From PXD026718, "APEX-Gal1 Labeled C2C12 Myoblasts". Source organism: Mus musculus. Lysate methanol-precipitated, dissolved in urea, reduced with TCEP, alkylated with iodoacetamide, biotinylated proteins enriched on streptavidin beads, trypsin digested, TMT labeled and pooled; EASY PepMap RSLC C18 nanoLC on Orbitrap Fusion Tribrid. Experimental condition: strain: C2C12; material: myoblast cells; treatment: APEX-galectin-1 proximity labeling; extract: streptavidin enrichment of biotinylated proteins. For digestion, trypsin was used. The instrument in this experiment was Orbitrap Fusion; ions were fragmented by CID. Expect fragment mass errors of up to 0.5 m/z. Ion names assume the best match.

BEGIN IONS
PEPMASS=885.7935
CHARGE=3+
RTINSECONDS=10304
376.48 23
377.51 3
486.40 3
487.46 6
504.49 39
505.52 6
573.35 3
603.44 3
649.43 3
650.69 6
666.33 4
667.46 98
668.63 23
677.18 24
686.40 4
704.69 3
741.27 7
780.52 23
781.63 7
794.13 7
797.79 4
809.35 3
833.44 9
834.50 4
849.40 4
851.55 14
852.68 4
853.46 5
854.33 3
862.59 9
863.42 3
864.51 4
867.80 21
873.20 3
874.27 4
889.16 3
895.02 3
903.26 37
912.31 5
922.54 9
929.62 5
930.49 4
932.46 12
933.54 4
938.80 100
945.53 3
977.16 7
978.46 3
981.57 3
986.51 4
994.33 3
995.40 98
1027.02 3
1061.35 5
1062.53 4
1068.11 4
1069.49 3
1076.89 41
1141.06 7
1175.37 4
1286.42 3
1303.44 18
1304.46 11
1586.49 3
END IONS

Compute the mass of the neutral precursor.
2654.359 Da, obtained as 3 × (m/z − 1.00728).

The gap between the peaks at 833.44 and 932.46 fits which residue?
Between the peaks lies a gap of 99.02, matching valine (V), for which the residue mass is 99.07.

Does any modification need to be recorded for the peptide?
Yes (a TMT 6/10/11-plex tag on K21).

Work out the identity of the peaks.
y1 = 376.48, y2 = 504.49, y3 = 667.46, y4 = 780.52, y5 = 851.55, y6 = 922.54, y9²⁺ = 677.18, y12²⁺ = 862.59, y15²⁺ = 1027.02, b6 = 603.44, b8 = 833.44, b9 = 932.46, b14²⁺ = 794.13, b15²⁺ = 867.80, b16²⁺ = 903.26, b17²⁺ = 938.80, b18²⁺ = 995.40, b19²⁺ = 1076.89, y2-H2O = 486.40, y3-H2O = 649.43, b7-H2O = 686.40, b17-H2O²⁺ = 929.62, y1 isotope = 377.51, y2 isotope = 505.52, y3 isotope = 668.63, y4 isotope = 781.63, y5 isotope = 852.68, b9 isotope = 933.54

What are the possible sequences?
  IVGGEFTEVENQPWFAAIYQK[TMT6plex], confident, 99%

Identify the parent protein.
Urokinase-type plasminogen activator (Plau, P06869), residues 180 to 200.